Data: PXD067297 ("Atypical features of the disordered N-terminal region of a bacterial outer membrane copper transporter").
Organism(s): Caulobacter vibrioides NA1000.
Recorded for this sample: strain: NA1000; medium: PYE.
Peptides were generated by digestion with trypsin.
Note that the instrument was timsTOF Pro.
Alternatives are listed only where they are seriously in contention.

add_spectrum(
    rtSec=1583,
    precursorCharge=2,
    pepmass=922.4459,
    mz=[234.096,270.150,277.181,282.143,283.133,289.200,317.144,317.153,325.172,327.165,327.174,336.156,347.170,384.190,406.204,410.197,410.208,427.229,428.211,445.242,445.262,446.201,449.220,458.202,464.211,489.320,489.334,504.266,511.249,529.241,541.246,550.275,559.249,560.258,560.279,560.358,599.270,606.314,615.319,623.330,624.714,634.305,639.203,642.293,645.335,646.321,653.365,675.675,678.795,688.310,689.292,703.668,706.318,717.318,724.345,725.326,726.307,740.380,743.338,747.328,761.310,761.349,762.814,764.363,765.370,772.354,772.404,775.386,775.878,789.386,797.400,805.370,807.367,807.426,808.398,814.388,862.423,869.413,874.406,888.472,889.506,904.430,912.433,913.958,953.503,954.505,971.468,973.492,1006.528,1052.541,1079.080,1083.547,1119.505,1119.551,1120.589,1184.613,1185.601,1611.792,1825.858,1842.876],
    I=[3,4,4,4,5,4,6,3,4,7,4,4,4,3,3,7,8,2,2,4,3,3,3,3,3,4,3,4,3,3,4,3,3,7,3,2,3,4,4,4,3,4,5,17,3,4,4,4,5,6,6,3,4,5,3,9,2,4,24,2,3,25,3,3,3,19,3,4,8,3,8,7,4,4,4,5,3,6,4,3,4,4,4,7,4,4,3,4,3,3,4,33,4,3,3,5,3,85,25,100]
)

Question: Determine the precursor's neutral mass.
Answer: Taking the proton mass 1.00728 off the m/z and then multiplying by 2 gives 1842.877 Da.

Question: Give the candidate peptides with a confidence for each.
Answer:
1. MTPQTTTPLTPDDAAQR, probability 99%

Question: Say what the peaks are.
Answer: 1611.792 (y15), 1083.547 (y10), 761.349 (b7), 743.338 (b7-H2O), 772.354 (y7), 642.293 (b6-H2O), 797.400 (y15-H2O++), 327.165 (int(TPQ)), 1184.613 (y11), 541.246 (b5-H2O), 458.202 (b4), 560.279 (y5), 559.249 (b5), 971.468 (b9), 428.211 (int(TPQT))